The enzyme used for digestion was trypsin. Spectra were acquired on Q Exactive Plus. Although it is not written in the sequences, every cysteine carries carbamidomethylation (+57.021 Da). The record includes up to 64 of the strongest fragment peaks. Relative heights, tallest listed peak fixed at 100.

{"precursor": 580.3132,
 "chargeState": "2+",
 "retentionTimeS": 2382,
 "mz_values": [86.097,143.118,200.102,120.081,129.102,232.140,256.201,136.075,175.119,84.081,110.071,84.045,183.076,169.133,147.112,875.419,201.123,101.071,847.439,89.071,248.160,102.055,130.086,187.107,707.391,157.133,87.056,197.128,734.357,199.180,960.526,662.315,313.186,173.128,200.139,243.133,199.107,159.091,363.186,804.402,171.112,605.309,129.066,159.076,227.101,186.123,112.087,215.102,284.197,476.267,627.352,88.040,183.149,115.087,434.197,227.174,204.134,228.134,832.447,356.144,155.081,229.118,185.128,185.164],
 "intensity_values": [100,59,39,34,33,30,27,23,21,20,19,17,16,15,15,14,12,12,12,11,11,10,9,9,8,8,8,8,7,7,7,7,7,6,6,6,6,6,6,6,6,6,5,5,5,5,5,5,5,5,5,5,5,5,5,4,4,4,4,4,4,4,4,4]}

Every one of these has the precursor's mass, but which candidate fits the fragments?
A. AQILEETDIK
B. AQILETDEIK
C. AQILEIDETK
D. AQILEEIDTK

Answer: D

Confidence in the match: 99%
Labelled peaks: 147.112 y1; 248.160 y2; 363.186 y3; 476.267 y4; 605.309 y5; 734.357 y6; 847.439 y7; 960.526 y8; 200.102 b2; 313.186 b3; 129.102 y1-H2O; 130.086 y1-NH3; 183.076 b2-NH3; 84.045 E-H2O immonium; 84.081 K-NH3 immonium; 86.097 L/I immonium; 88.040 D immonium; 101.071 Q immonium; 102.055 E immonium